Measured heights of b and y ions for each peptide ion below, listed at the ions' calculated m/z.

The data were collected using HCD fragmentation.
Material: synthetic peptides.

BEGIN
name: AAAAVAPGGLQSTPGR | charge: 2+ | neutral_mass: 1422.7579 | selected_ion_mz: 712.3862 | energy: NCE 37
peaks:
143.081 = 18.5 (b2)
175.119 = 4.2 (y1)
214.119 = 65.7 (b3)
232.140 = 0.7 (y2)
285.156 = 69.7 (b4)
329.193 = 19.7 (y3)
384.224 = 24.3 (b5)
408.222 = 1.3 (y8^2)
430.241 = 4.8 (y4)
455.261 = 3.1 (b6)
485.259 = 17.6 (y10^2)
517.273 = 8.3 (y5)
520.778 = 3.1 (y11^2)
609.336 = 0.2 (b8)
645.331 = 7.0 (y6)
666.357 = 0.3 (b9)
758.416 = 2.2 (y7)
815.437 = 5.0 (y8)
872.458 = 10.9 (y9)
969.511 = 100.0 (y10)
1040.548 = 41.1 (y11)
1095.579 = 0.7 (b13)
1139.617 = 11.4 (y12)
1210.654 = 2.2 (y13)
1281.691 = 0.7 (y14)
END

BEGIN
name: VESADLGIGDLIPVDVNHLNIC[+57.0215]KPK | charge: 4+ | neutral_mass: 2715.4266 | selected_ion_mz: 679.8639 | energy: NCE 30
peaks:
147.113 = 9.4 (y1)
229.118 = 16.3 (b2)
244.166 = 29.3 (y2)
316.150 = 2.0 (b3)
372.261 = 2.8 (y3)
387.187 = 2.9 (b4)
502.214 = 4.8 (b5)
505.284 = 2.4 (y8^2)
511.945 = 18.1 (y13^3)
532.291 = 6.8 (y4)
611.840 = 3.9 (y10^2)
615.298 = 5.9 (b6)
669.353 = 16.8 (y11^2)
672.320 = 13.5 (b7)
718.888 = 11.2 (y12^2)
759.418 = 16.5 (y6)
767.414 = 100.0 (y13^2)
785.404 = 9.2 (b8)
823.956 = 8.1 (y14^2)
842.425 = 2.9 (b9)
872.502 = 6.0 (y7)
957.452 = 16.7 (b10)
966.522 = 3.2 (y17^2)
1009.561 = 3.1 (y8)
1070.536 = 7.4 (b11)
1123.604 = 4.7 (y9)
END

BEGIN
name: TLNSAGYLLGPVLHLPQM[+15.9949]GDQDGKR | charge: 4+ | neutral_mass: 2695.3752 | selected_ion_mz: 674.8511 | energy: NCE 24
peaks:
159.092 = 8.4 (y4^3)
175.119 = 6.4 (y1)
215.139 = 13.3 (b2)
329.182 = 20.7 (b3)
360.235 = 3.9 (y3)
416.214 = 13.0 (b4)
487.251 = 13.3 (b5)
544.273 = 4.3 (b6)
569.626 = 16.9 (y15^3)
574.262 = 6.4 (y10^2)
588.633 = 53.4 (y16^3)
603.321 = 6.1 (y5)
626.328 = 33.8 (y17^3)
630.804 = 6.1 (y11^2)
664.023 = 35.0 (y18^3)
699.333 = 7.2 (y12^2)
718.377 = 27.9 (y19^3)
737.384 = 64.2 (y20^3)
755.875 = 7.6 (y13^2)
761.063 = 49.1 (y21^3)
790.074 = 88.2 (y22^3)
820.420 = 5.4 (b8)
853.936 = 44.7 (y15^2)
882.446 = 100.0 (y16^2)
938.989 = 43.3 (y17^2)
995.531 = 11.8 (y18^2)
END

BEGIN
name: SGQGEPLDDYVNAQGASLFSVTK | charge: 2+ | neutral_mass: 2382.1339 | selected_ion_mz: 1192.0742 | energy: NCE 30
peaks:
145.061 = 12.6 (b2)
147.113 = 12.8 (y1)
248.160 = 47.4 (y2)
273.119 = 27.5 (b3)
330.141 = 30.9 (b4)
347.229 = 21.3 (y3)
434.261 = 67.6 (y4)
459.183 = 46.1 (b5)
556.236 = 5.3 (b6)
581.329 = 56.1 (y5)
669.320 = 17.9 (b7)
694.413 = 25.6 (y6)
781.445 = 48.1 (y7)
784.347 = 8.4 (b8)
852.483 = 16.1 (y8)
899.374 = 6.0 (b9)
909.504 = 97.1 (y9)
962.986 = 49.0 (y18^2)
1037.563 = 45.5 (y10)
1062.438 = 10.8 (b10)
1108.600 = 50.0 (y11)
1161.506 = 10.2 (b11)
1222.643 = 100.0 (y12)
1321.711 = 41.5 (y13)
1346.586 = 4.9 (b13)
1484.774 = 19.8 (y14)
1599.801 = 19.7 (y15)
1714.828 = 11.8 (y16)
1924.965 = 14.9 (y18)
END

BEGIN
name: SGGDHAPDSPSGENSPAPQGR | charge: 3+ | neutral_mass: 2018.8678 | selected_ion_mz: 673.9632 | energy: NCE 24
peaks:
202.082 = 4.8 (b3)
229.130 = 12.9 (y4^2)
232.140 = 5.4 (y2)
313.174 = 32.6 (y6^2)
356.690 = 10.1 (y7^2)
457.252 = 28.5 (y4)
461.188 = 4.0 (b10^2)
504.704 = 6.5 (b11^2)
525.205 = 15.3 (b6)
528.289 = 5.6 (y5)
533.215 = 4.0 (b12^2)
597.737 = 20.4 (b13^2)
598.786 = 15.8 (y12^2)
625.342 = 100.0 (y6)
654.758 = 14.2 (b14^2)
698.274 = 63.2 (b15^2)
712.374 = 20.9 (y7)
782.319 = 4.5 (b17^2)
824.317 = 19.9 (b9)
826.417 = 18.8 (y8)
894.875 = 5.4 (b19^2)
1008.402 = 4.3 (b11)
1065.423 = 3.5 (b12)
1099.513 = 3.7 (y11)
1194.466 = 10.9 (b13)
1308.509 = 4.7 (b14)
1395.541 = 7.1 (b15)
END

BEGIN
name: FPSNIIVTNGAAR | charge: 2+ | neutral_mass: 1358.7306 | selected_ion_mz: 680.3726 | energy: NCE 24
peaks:
175.119 = 3.5 (y1)
245.128 = 14.4 (b2)
246.156 = 2.5 (y2)
317.193 = 1.2 (y3)
332.160 = 9.2 (b3)
374.215 = 5.4 (y4)
446.203 = 11.6 (b4)
488.258 = 9.6 (y5)
558.312 = 2.2 (y11^2)
559.287 = 42.4 (b5)
589.305 = 38.6 (y6)
606.838 = 51.4 (y12^2)
672.372 = 38.0 (b6)
688.374 = 65.2 (y7)
771.440 = 9.1 (b7)
801.458 = 100.0 (y8)
872.488 = 1.0 (b8)
914.542 = 15.8 (y9)
986.531 = 1.1 (b9)
1028.585 = 13.0 (y10)
1114.589 = 0.9 (b11)
1115.617 = 27.8 (y11)
1185.626 = 1.1 (b12)
1212.670 = 1.7 (y12)
END

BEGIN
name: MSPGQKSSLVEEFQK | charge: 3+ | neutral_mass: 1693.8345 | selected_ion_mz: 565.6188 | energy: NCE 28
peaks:
147.113 = 13.0 (y1)
219.080 = 23.6 (b2)
275.171 = 2.7 (y2)
340.666 = 1.1 (y5^2)
390.200 = 4.1 (y6^2)
422.240 = 5.3 (y3)
446.742 = 1.0 (y7^2)
508.266 = 1.0 (b10^2)
551.282 = 8.7 (y4)
597.822 = 1.8 (y10^2)
629.308 = 1.5 (b6)
661.851 = 2.2 (y11^2)
680.325 = 25.4 (y5)
690.362 = 15.1 (y12^2)
738.888 = 100.0 (y13^2)
779.393 = 14.1 (y6)
782.404 = 26.1 (y14^2)
803.372 = 1.4 (b8)
892.477 = 2.3 (y7)
916.456 = 2.2 (b9)
979.509 = 2.3 (y8)
1066.542 = 5.9 (y9)
1194.636 = 2.3 (y10)
END

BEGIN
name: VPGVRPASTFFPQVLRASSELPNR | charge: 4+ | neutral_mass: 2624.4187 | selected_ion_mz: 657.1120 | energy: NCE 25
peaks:
175.119 = 1.0 (y1)
193.611 = 0.5 (y3^2)
197.128 = 7.7 (b2)
254.150 = 1.1 (b3)
386.215 = 3.3 (y3)
433.248 = 4.0 (b9^2)
457.256 = 8.9 (y12^3)
489.607 = 51.3 (y13^3)
499.299 = 2.1 (y4)
506.782 = 14.7 (b10^2)
509.319 = 0.4 (b5)
515.275 = 1.4 (y9^2)
538.630 = 15.5 (y14^3)
571.817 = 3.6 (y10^2)
580.317 = 15.8 (b11^2)
587.653 = 0.6 (y15^3)
621.352 = 5.5 (y11^2)
628.341 = 4.3 (y5)
628.843 = 2.3 (b12^2)
685.381 = 6.7 (y12^2)
692.872 = 1.2 (b13^2)
706.376 = 0.5 (y19^3)
709.716 = 0.5 (b20^3)
715.373 = 1.1 (y6)
733.907 = 100.0 (y13^2)
742.406 = 0.9 (b14^2)
758.410 = 1.8 (y20^3)
764.441 = 1.0 (b8)
791.433 = 0.7 (y21^3)
807.442 = 14.3 (y14^2)
810.440 = 30.8 (y22^3)
842.791 = 37.4 (y23^3)
865.489 = 3.5 (b9)
873.442 = 0.5 (y8)
880.976 = 3.6 (y15^2)
931.500 = 1.2 (y16^2)
1012.557 = 7.7 (b10)
1064.071 = 0.6 (b20^2)
1159.626 = 5.8 (b11)
END

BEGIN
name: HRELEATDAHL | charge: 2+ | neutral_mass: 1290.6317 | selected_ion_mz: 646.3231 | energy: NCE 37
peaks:
269.161 = 35.1 (y2)
294.167 = 5.4 (b2)
340.198 = 8.8 (y3)
423.210 = 3.5 (b3)
455.225 = 3.7 (y4)
476.728 = 27.9 (b8^2)
512.246 = 6.8 (b9^2)
536.294 = 3.3 (b4)
580.776 = 6.1 (b10^2)
627.310 = 4.0 (y6)
665.337 = 6.2 (b5)
736.374 = 4.4 (b6)
952.448 = 100.0 (b8)
1023.485 = 47.9 (b9)
END

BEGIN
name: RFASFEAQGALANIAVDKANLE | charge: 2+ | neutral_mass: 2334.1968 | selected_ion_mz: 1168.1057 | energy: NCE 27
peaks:
261.145 = 6.8 (y2)
304.177 = 8.6 (b2)
375.214 = 10.0 (b3)
446.225 = 5.9 (y4)
462.246 = 7.5 (b4)
574.320 = 79.1 (y5)
589.801 = 13.2 (b11^2)
609.314 = 9.7 (b5)
625.320 = 17.7 (b12^2)
682.341 = 22.2 (b13^2)
689.346 = 79.9 (y6)
738.357 = 37.3 (b6)
738.883 = 40.9 (b14^2)
774.402 = 21.6 (b15^2)
788.415 = 35.3 (y7)
809.394 = 20.4 (b7)
823.936 = 5.9 (b16^2)
859.452 = 50.4 (y8)
881.450 = 5.2 (b17^2)
937.453 = 35.2 (b8)
945.497 = 11.2 (b18^2)
981.002 = 100.0 (y19^2)
981.016 = 100.0 (b19^2)
994.474 = 9.9 (b9)
1038.037 = 98.9 (b20^2)
1065.511 = 36.2 (b10)
1086.579 = 31.3 (y10)
1094.579 = 83.8 (b21^2)
1178.595 = 45.1 (b11)
1249.632 = 34.5 (b12)
1270.700 = 7.2 (y12)
1363.675 = 21.9 (b13)
1398.759 = 7.0 (y14)
1476.759 = 42.3 (b14)
1547.797 = 26.4 (b15)
1597.854 = 6.6 (y16)
1646.865 = 39.7 (b16)
1761.892 = 25.3 (b17)
END